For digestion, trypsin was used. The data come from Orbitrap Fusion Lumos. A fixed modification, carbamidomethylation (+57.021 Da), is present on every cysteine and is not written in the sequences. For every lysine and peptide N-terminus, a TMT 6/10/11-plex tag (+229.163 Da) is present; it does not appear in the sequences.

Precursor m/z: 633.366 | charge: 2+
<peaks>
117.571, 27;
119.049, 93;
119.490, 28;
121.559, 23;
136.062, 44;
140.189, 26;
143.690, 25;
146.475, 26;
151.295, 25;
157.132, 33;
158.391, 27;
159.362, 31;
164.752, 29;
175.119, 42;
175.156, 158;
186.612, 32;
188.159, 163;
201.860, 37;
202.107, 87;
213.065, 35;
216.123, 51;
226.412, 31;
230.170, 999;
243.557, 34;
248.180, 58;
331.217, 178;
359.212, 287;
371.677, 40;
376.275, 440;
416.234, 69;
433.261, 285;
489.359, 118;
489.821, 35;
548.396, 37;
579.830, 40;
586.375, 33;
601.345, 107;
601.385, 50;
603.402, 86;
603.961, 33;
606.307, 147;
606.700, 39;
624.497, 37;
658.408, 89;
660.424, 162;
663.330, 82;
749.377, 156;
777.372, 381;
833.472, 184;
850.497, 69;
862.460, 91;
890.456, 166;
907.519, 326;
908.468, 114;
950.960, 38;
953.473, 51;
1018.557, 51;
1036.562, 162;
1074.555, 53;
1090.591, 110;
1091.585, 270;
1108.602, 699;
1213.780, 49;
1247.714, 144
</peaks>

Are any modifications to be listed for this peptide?
Yes. To report: oxidation to kynurenine on W3.

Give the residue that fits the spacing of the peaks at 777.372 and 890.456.
Gap of 113.084 observed, consistent with residue mass 113.084 for leucine or isoleucine (L/I).

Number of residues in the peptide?
7 residues long.

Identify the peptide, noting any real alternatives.
EGW[Trp->Kynurenin]GNLK (very likely, 90%)

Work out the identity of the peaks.
376.28 is y(1); 489.36 is y(2); 603.40 is y(3); 660.42 is y(4); 850.50 is y(5); 907.52 is y(6); 359.21 is b(1); 416.23 is b(2); 606.31 is b(3); 663.33 is b(4); 777.37 is b(5); 890.46 is b(6); 586.38 is y(3)-17; 833.47 is y(5)-17; 331.22 is a(1); 749.38 is a(5); 862.46 is a(6); 230.17 is intact tag

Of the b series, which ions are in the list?
b1, b2, b3, b4, b5 and b6.